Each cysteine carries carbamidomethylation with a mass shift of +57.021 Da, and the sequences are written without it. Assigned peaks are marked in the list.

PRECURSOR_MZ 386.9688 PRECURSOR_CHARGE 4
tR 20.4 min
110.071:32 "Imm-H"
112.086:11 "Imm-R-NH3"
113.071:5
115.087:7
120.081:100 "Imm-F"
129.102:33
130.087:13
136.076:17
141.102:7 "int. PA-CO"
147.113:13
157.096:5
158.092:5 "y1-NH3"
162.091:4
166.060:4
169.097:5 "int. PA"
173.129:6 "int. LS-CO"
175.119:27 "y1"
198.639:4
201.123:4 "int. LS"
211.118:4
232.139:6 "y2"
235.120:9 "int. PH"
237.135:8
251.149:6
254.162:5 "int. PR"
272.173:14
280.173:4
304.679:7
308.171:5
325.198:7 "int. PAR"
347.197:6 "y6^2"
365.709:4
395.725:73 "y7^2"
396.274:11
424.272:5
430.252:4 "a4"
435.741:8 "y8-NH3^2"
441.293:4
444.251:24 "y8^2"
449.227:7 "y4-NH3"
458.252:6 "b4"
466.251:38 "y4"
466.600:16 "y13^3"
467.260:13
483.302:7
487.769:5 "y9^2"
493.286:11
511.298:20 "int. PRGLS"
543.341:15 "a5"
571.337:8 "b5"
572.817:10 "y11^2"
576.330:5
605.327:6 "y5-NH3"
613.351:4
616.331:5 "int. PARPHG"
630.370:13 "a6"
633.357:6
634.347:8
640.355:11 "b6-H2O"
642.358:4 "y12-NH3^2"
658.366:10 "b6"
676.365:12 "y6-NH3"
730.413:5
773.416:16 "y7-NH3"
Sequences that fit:
- FPRGLSPPARPHGR | almost certain, 99%
PTMs: none | Monoisotopic mass: 1543.8484 Da | Precursor mass error: -1.5 ppm | Observed mass: 1543.846 Da

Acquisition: Fragmentation = HCD. Source: synthetic peptides.